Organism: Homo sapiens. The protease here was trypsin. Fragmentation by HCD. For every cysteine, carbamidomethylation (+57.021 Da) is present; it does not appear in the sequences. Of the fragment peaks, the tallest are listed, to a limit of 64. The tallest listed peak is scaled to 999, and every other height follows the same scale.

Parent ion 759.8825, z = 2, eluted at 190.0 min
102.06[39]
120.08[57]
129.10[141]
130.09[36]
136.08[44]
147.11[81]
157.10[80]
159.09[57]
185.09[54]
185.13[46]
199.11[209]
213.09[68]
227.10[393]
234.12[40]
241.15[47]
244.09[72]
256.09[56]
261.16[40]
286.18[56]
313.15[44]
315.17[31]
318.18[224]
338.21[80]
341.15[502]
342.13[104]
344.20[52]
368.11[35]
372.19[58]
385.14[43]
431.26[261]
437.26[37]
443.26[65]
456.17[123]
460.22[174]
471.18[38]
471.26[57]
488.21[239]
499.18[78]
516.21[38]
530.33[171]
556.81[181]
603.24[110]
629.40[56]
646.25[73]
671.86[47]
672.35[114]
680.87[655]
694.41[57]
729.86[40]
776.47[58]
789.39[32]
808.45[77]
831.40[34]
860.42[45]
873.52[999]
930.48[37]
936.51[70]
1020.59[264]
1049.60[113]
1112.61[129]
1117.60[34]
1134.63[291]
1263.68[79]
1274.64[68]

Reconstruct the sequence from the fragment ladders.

The neutral mass of the precursor (m/z 759.8825, 2+) is 1517.750 Da.

y series from the C-terminal end, starting value H2O + H+ (19.018):
y1 147.11: +128.09 = K
y2 261.16: +114.05 = N
y3 318.18: +57.02 = G
y4 431.26: +113.08 = L/I
y5 530.33: +99.07 = V
y6 629.40: +99.07 = V
y7 776.47: +147.07 = F
y8 873.52: +97.05 = P
y9 1020.59: +147.07 = F
y10 1134.63: +114.04 = N
y11 1263.68: +129.05 = E
End of the y ladder to MH+: 255.08 = a gap, left open

The b series is read from the N-terminus and starts from a proton (1.007):
b(n) 256.09: +255.08 = a gap, left open
b(n) 385.14: +129.05 = E
b(n) 499.18: +114.04 = N
b(n) 646.25: +147.07 = F

Sequence with mass gaps: <255.08>ENFPFVVLGNK. Leu and Ile weigh the same, so both are written L.

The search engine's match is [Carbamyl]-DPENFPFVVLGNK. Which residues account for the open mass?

255.08: [Carbamyl]-DP, 255.086 by calculation
Its calculated mass is 1517.751 Da, and the precursor gives 1517.750.

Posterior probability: 99%
Fragment annotation:
* 102.06 = imm E
* 120.08 = imm F
* 129.10 = y1-H2O
* 130.09 = y1-NH3
* 147.11 = y1
* 199.11 = int PE-CO
* 227.10 = int PE
* 244.09 = int EN
* 256.09 = b2
* 261.16 = y2
* 318.18 = y3
* 341.15 = int PEN
* 344.20 = int PFV
* 385.14 = b3
* 431.26 = y4
* 437.26 = y8 2+
* 443.26 = int PFVV
* 471.18 = a4
* 488.21 = int PENF
* 499.18 = b4
* 530.33 = y5
* 629.40 = y6
* 646.25 = b5
* 671.86 = y12-H2O 2+
* 672.35 = y12-NH3 2+
* 680.87 = y12 2+
* 776.47 = y7
* 873.52 = y8
* 1020.59 = y9
* 1117.60 = y10-NH3
* 1134.63 = y10
* 1263.68 = y11